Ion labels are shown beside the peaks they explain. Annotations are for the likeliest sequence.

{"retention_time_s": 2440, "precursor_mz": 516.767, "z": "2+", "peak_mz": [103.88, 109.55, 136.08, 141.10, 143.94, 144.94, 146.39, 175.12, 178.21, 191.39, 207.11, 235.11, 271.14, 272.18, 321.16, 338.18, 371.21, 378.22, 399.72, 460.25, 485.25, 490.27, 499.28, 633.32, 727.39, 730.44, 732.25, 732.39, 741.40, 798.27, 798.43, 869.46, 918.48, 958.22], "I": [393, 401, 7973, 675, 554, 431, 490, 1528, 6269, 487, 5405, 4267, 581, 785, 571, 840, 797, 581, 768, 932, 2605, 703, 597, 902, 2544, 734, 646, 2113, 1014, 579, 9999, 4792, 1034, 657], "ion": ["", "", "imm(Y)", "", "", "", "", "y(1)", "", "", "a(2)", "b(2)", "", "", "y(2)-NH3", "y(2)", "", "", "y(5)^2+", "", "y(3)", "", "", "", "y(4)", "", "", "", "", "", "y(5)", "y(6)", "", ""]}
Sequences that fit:
1) YAAK(+114.04)FYR - 0.99
Mods: a diglycine remnant of ubiquitin on K4; Theoretical neutral mass: 1031.5189 Da; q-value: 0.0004; Neutral mass: 1031.519 Da; Order not shown by the fragments: none

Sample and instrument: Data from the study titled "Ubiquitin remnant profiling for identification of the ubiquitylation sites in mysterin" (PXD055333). Sample origin: Homo sapiens. The sample: strain: HEK293T; material: cells; genotype: mysterin RING finger mutant (H4014N) overexpression; extract: K-ε-GG ubiquitin remnant peptide enrichment. The digest was prepared with trypsin. Acquisition details: instrument Orbitrap Fusion Lumos, fragmentation HCD.